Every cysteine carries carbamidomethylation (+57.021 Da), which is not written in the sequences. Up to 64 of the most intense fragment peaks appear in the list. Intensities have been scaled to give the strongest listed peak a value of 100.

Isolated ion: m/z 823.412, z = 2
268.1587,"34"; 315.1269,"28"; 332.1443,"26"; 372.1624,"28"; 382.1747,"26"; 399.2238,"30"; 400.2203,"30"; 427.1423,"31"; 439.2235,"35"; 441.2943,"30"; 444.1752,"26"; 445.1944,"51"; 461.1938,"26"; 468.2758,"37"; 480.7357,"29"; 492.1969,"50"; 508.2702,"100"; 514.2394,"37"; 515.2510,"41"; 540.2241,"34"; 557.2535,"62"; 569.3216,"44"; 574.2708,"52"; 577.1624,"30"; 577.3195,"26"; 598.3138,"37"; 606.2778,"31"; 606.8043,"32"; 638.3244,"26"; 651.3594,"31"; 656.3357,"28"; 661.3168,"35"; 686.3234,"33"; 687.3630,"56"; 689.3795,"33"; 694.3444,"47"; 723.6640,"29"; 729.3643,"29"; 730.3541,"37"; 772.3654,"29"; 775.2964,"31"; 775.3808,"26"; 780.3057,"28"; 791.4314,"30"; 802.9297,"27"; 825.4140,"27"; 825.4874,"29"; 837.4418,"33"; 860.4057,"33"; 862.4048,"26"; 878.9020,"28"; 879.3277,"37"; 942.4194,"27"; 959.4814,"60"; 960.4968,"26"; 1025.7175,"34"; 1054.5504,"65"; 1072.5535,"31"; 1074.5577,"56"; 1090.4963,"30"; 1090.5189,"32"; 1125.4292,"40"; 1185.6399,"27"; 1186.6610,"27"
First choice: GLPSITDFQILENQA
Est. probability: 90%
Chemical formula: C73H116N18O25 | Calculated monoisotopic mass: 1644.8359 Da | Intensity explained: 23% | Bonds covered: 6 of 14 | Precursor neutral mass: 1644.809 Da | Order not shown by the fragments: G1-P3, S4-I5, D7-Q9, E12-A15
Interpreted peaks:
ion	m/z
y4	461.19
y5	574.27
y6	687.36
b3	268.16
b5	468.28
b6	569.32
b9	959.48
b10	1072.55
b11	1185.64
y3-NH3	315.13
y5-NH3	557.25
b10-H2O	1054.55

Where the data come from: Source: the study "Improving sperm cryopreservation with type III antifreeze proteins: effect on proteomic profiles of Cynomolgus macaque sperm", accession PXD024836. Recorded for this sample: organism: Macaca fascicularis; material: sperm. Enzyme: trypsin. Spectra from timsTOF Pro.